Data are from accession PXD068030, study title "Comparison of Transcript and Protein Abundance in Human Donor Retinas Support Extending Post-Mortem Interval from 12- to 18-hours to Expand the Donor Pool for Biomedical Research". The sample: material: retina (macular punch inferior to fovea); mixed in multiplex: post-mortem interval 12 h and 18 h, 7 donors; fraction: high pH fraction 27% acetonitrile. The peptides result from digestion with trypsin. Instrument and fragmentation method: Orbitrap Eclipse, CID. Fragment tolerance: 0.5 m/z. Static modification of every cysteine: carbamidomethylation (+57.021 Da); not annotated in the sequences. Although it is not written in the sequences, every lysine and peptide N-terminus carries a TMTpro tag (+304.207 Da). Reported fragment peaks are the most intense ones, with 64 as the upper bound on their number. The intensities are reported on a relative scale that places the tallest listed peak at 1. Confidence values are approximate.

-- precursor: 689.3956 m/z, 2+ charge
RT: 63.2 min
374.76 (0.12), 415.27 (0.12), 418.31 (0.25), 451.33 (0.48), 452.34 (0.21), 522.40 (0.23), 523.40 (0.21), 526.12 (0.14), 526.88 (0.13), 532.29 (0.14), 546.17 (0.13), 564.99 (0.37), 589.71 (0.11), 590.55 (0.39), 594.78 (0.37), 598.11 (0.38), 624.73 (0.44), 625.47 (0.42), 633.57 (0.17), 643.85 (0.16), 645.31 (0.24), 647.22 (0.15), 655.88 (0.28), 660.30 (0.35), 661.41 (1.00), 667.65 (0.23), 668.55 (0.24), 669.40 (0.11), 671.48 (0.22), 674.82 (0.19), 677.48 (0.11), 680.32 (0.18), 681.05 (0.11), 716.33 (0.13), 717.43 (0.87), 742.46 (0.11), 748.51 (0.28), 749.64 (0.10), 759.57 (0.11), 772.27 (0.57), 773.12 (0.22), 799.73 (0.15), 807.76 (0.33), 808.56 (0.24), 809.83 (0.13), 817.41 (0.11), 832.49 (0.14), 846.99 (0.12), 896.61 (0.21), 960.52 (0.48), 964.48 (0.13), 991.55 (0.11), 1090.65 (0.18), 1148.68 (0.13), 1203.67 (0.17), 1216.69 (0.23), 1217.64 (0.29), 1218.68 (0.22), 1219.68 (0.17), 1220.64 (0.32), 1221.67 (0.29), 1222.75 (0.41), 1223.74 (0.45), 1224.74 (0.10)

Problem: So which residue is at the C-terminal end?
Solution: That is arginine (R).

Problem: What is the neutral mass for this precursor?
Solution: 1376.777 Da, calculated as (m/z − 1.00728) × 2.

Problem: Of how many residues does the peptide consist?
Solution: 10 residues in total.

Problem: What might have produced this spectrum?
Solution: LGADVCAVLR, 0.95

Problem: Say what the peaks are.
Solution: b4 (661.41) | y6 (717.43) | y9 (960.52) | b1 (418.31) | precursor-H2O++ (680.32) | b8 (1090.65) | b9 (1203.67) | y7 (832.49) | b5-H2O (742.46) | b7 (991.55)